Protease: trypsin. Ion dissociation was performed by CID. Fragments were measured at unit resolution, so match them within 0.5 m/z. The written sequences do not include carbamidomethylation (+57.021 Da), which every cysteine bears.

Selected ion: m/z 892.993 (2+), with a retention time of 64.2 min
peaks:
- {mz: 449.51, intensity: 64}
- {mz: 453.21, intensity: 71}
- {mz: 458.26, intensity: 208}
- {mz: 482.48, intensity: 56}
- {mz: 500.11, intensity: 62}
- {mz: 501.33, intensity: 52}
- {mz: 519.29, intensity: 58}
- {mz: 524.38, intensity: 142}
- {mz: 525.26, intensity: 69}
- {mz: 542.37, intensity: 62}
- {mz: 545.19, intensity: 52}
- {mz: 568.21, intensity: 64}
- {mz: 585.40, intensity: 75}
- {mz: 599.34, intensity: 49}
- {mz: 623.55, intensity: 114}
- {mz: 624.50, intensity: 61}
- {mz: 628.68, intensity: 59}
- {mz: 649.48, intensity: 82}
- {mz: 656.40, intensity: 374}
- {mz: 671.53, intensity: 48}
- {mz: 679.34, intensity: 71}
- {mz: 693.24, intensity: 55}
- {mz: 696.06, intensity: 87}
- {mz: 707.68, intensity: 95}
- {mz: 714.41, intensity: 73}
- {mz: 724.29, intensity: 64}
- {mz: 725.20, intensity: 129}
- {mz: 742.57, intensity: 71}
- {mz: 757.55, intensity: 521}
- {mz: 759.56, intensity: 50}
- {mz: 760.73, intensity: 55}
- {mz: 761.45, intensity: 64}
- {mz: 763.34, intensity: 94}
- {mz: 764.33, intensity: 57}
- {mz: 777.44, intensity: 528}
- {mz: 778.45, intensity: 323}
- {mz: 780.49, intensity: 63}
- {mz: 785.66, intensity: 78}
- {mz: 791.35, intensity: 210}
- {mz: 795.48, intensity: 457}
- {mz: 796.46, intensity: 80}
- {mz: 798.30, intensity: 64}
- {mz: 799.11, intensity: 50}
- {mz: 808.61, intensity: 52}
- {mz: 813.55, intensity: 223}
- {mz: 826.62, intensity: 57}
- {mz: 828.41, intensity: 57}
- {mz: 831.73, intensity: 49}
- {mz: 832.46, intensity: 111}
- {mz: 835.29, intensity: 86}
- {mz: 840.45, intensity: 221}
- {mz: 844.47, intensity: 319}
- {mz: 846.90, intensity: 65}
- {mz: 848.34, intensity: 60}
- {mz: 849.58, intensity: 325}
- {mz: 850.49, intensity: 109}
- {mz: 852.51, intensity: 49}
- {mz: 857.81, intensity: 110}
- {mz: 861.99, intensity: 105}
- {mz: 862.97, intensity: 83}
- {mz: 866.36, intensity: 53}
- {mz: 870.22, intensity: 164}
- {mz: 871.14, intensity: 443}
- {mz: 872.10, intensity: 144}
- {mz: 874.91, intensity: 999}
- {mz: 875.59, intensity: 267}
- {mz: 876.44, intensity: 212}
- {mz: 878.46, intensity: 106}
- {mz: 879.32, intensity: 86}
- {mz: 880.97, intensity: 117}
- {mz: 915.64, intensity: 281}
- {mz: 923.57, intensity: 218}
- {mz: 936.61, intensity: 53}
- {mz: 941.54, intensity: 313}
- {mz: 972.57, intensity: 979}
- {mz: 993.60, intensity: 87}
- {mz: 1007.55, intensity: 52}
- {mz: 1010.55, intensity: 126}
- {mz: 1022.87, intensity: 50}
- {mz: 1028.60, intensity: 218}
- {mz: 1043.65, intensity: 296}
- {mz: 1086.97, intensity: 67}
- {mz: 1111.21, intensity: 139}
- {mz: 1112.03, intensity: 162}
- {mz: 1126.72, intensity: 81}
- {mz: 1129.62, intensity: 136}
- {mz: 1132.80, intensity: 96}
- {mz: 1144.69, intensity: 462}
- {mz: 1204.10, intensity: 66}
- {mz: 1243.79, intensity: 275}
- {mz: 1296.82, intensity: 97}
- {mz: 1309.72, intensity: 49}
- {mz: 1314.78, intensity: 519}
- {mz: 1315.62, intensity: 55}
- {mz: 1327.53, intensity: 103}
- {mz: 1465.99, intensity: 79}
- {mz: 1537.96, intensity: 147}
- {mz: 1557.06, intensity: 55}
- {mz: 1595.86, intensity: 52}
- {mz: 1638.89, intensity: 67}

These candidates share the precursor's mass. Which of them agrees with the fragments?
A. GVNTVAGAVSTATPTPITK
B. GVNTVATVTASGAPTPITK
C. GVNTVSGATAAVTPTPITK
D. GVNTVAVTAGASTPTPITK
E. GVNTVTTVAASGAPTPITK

D; GVNTVAVTAGASTPTPITK. Number of matched b and y ions: 14 for A, 14 for B, 12 for C, 21 for D and 10 for E.

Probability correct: 99%
Explained peaks:
m/z 972.57: y10
m/z 757.55: y7
m/z 1314.78: y14
m/z 1144.69: y12
m/z 795.48: b9-H2O
m/z 656.40: y6
m/z 844.47: y8
m/z 941.54: b11
m/z 1043.65: y11
m/z 915.64: y9
m/z 1243.79: y13
m/z 813.55: b9
m/z 923.57: b11-H2O
m/z 1028.60: b12
m/z 458.26: y4
m/z 1537.96: b17
m/z 524.38: b6-H2O
m/z 1129.62: b13
m/z 1010.55: b12-H2O
m/z 623.55: b7-H2O
m/z 1296.82: y14-H2O
m/z 707.68: y15²⁺
m/z 1126.72: y12-H2O
m/z 714.41: a8
m/z 742.57: b8
m/z 453.21: b5-H2O
m/z 1638.89: b18
m/z 826.62: y8-H2O
m/z 1315.62: y14 isotope
m/z 1309.72: b15-H2O
m/z 852.51: b10-H2O